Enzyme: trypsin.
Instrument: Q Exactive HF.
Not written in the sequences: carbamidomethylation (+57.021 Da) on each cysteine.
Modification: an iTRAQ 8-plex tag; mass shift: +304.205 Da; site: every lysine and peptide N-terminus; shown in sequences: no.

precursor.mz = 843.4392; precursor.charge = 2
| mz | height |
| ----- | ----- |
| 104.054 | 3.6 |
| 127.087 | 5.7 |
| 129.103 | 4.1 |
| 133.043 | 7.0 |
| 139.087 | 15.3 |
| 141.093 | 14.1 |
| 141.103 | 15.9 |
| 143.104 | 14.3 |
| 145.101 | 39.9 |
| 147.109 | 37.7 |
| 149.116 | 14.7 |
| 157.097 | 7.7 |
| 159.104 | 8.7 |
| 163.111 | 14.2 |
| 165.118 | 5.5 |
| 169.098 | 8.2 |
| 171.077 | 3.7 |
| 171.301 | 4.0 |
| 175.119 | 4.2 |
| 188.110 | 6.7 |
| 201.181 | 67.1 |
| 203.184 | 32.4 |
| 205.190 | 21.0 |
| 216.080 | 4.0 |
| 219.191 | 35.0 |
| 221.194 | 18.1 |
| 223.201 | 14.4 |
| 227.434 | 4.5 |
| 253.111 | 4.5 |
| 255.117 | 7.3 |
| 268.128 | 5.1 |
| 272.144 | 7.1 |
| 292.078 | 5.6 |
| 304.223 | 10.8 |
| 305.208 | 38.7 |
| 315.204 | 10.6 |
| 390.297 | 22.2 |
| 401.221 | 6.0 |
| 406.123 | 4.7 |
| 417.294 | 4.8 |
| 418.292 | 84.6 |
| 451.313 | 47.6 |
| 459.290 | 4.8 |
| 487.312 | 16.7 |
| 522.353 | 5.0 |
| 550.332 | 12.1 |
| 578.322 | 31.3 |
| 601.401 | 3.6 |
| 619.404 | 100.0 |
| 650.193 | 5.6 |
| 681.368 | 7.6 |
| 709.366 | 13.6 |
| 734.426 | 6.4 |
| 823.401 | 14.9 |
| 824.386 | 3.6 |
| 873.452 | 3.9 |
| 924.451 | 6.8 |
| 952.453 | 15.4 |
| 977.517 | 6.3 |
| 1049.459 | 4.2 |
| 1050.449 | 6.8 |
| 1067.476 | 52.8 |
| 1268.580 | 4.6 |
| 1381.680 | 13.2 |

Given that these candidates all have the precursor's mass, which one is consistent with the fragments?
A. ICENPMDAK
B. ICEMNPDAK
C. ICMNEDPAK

C

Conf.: 99%
Marked peaks:
  104.054 immonium M
  133.043 immonium C(cam)
  141.103 internal-PA-CO
  169.098 internal-PA
  292.078 internal-CM
  305.208 tag ion
  390.297 a1
  418.292 b1
  451.313 y1
  522.353 y2
  550.332 a2
  578.322 b2
  619.404 y3
  681.368 a3
  709.366 b3
  734.426 y4
  823.401 b4
  924.451 a5
  952.453 b5
  977.517 y6
  1049.459 b6-H2O
  1050.449 b6-NH3
  1067.476 b6
  1268.580 y8